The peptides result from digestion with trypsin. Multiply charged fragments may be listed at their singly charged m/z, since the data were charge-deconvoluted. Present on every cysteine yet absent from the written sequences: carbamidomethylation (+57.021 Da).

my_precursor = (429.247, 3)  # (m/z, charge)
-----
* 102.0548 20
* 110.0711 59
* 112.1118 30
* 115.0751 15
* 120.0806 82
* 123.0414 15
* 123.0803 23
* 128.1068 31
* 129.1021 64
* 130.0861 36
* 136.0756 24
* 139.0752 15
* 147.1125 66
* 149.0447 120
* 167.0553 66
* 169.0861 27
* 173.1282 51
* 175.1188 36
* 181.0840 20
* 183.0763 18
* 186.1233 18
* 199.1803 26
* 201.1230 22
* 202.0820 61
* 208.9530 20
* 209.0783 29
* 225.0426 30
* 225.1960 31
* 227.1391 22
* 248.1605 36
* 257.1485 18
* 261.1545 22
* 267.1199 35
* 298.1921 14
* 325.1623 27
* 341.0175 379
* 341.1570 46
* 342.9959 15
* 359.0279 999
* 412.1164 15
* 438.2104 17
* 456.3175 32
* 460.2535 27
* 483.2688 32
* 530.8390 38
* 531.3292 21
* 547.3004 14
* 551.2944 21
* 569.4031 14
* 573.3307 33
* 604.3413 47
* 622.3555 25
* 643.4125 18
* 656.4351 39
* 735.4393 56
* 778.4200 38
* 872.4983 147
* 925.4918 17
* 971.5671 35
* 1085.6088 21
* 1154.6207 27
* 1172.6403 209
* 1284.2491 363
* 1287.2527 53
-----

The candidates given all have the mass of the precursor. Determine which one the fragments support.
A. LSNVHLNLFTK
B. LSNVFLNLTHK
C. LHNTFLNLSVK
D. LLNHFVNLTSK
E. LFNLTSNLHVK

A

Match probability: 0.99
Annotation:
1172.6403: y10
872.4983: y7
120.0806: imm. F
147.1125: y1
129.1021: y1-H2O
110.0711: imm. H
735.4393: y6
173.1282: a2
604.3413: y5-H2O
778.4200: b7
248.1605: y2
130.0861: y1-NH3
971.5671: y8
1154.6207: y10-H2O
622.3555: y5
201.1230: b2
1085.6088: y9
551.2944: b5
438.2104: internal-SNVH